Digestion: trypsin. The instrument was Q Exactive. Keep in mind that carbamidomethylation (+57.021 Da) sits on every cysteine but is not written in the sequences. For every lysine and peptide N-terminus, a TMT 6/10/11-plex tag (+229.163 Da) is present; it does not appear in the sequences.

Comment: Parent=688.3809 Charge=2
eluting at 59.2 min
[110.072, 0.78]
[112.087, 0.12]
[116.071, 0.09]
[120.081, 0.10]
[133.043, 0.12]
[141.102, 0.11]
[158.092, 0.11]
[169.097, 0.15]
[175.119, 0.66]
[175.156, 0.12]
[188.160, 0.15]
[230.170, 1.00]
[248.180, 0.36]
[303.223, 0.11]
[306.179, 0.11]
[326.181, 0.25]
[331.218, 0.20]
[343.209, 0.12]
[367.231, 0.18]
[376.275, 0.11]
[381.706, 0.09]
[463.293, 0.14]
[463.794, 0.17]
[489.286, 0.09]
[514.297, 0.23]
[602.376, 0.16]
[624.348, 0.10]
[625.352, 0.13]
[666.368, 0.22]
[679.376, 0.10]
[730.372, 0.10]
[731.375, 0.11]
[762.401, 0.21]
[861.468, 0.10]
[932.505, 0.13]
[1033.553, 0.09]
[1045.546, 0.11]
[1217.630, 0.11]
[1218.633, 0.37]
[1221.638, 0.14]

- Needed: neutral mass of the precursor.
  It comes to 1374.747 Da, via (m/z − 1.00728) × 2.

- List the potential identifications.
  1. TTGLCVATPAR, probability 99%

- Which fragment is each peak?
  230.170 whole tag | 175.119 y(1) | 326.181 y(3)-NH3 | 762.401 b(5) | 331.218 b(1) | 602.376 b(4) | 932.505 b(7) | 133.043 immonium C(cam) | 343.209 y(3) | 112.087 immonium R-NH3 | 303.223 a(1) | 1045.546 y(10) | 158.092 y(1)-NH3 | 861.468 b(6) | 679.376 p-H2O++ | 489.286 b(3) | 1033.553 b(8)

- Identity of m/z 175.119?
  m/z 175.119 is identified as y(1), representing the last residue (R), charge 1+.

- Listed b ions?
  b1, b3, b4, b5, b6, b7 and b8.

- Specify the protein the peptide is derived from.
  Complement C4 (C4, P01030), residues 814 to 824 (not unique: other genes encoding it, 1).